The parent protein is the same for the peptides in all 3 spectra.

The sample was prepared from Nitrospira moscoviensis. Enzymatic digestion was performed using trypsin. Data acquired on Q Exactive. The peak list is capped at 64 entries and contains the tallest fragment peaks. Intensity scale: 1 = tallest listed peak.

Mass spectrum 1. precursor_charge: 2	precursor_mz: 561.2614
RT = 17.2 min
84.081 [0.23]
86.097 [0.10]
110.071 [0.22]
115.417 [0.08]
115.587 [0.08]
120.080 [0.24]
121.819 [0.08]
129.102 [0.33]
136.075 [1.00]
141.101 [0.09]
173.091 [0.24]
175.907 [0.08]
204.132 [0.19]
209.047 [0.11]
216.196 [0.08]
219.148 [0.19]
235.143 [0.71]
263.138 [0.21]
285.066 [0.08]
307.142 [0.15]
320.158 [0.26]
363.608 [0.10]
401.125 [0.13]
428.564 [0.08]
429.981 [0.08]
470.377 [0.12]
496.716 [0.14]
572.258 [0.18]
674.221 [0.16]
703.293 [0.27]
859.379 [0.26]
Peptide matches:
1. VYGVMGAHC[Carbamidomethyl]K (confidence 99%)
Interpreted peaks: 136.08 is Imm-Y, 235.14 is a2, 129.10 is y1-H2O, 703.29 is y6, 859.38 is y8, 320.16 is b3, 84.08 is Imm-K-NH3, 110.07 is Imm-H, 263.14 is b2, 572.26 is y5, 307.14 is y2

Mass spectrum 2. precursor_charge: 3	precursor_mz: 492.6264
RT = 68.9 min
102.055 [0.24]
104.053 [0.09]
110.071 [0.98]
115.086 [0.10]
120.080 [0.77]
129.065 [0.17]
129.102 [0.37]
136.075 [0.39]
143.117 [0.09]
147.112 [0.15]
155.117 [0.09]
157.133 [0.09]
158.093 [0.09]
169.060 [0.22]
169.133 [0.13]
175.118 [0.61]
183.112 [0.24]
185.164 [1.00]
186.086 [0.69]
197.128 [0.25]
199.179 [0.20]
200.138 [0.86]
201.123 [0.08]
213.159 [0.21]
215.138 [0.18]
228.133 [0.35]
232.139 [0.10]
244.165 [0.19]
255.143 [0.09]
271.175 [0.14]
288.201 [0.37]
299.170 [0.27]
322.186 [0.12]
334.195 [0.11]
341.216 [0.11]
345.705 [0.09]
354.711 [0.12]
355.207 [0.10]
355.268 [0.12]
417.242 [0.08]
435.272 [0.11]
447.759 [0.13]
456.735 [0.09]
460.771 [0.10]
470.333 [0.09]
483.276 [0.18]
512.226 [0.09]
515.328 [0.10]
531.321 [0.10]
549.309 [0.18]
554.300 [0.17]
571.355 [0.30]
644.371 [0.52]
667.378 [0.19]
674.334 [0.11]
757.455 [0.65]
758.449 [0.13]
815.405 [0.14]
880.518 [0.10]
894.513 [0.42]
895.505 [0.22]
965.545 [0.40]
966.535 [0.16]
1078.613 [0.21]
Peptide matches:
1. LVGQLAGGILHEIR (confidence 99%)
Interpreted peaks: 185.16 is a2, 110.07 is Imm-H, 186.09 is int AGG, 175.12 is y1, 894.51 is y8, 965.55 is y9, 288.20 is y2, 228.13 is int GGI, 299.17 is int GQL, 102.06 is Imm-E, 213.16 is b2, 667.38 is y5, 483.28 is y9++, 554.30 is y4, 271.18 is y2-NH3, 447.76 is y8++, 334.20 is y5++, 341.22 is int GGIL, 158.09 is y1-NH3, 417.24 is y3

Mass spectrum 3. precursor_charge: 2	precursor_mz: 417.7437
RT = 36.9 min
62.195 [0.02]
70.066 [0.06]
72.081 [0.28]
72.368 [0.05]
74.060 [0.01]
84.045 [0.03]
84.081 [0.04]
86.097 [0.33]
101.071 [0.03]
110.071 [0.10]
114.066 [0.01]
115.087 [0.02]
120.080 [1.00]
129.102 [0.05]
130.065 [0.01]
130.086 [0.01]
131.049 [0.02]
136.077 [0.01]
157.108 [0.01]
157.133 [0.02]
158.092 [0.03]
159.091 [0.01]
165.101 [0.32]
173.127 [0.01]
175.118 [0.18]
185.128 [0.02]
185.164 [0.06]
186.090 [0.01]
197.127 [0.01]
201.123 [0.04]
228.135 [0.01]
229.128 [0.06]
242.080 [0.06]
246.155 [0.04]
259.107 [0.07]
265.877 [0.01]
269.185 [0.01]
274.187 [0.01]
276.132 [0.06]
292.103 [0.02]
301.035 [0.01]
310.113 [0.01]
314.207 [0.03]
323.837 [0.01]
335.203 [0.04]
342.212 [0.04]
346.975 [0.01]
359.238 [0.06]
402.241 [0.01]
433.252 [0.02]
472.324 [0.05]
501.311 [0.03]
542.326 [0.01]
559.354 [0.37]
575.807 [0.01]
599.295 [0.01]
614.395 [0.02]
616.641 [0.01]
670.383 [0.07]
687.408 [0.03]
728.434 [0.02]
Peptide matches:
1. FQSLLAR (confidence 99%)
Interpreted peaks: 120.08 is Imm-F, 559.35 is y5, 86.10 is Imm-L/I, 175.12 is y1, 670.38 is y6-NH3, 259.11 is b2-NH3, 276.13 is b2, 229.13 is y2-NH3, 359.24 is y3, 472.32 is y4, 201.12 is int SL, 335.20 is y6-H2O++, 246.16 is y2, 342.21 is y3-NH3, 158.09 is y1-NH3, 314.21 is int SLL, 687.41 is y6, 101.07 is Imm-Q, 84.05 is Imm-Q-NH3, 185.13 is int LA, 157.13 is int LA-CO, 157.11 is y1-H2O, 173.13 is int SL-CO, 542.33 is y5-NH3

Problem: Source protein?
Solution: histidine kinase (NITMOv2_3002, A0A0K2GFP7).

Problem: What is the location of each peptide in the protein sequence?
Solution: FQSLLAR (152-158), VYGVMGAHCK (273-282), LVGQLAGGILHEIR (446-459).

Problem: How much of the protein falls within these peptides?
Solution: The covered part amounts to 31 of 667 residues (5%).